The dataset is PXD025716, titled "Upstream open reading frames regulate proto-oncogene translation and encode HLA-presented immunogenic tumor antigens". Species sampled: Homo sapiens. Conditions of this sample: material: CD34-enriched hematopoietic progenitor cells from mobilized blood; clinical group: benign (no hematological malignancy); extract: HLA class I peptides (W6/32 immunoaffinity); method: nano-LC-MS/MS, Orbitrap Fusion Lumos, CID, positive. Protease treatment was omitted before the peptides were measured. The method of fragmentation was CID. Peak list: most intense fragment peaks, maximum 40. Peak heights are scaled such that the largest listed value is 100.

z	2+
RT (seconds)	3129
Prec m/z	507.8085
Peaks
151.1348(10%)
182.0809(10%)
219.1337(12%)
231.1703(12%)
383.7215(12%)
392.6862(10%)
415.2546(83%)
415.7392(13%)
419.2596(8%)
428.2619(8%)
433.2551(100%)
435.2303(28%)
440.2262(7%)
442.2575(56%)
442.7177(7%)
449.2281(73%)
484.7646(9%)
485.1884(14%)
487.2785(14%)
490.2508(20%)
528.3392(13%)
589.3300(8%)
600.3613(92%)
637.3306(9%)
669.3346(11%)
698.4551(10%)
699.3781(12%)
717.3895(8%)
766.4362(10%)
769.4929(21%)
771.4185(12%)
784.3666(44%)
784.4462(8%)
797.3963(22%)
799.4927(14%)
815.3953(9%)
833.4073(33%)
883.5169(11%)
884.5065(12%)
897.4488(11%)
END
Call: HHLVIPSVL
Probability correct: 0.99
Runners-up: n/a
Modifications: none; Elemental formula: C48H79N13O11; Calculated mass: 1013.6022 Da; Precursor error: +0.2 ppm; Share of listed intensity explained: 47%; Cleavages seen: 4 of 8; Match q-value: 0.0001; Order not fixed by the main ion series: H1-V4, P6-S7
Peak annotations:
y2 231.1703
b7-18(2+) 383.7215
y4 415.2546
b8-18(2+) 433.2551
b8(2+) 442.2575
b4 487.2785
y5 528.3392
b5 600.3613
b7-18 766.4362
b7 784.4462
b8 883.5169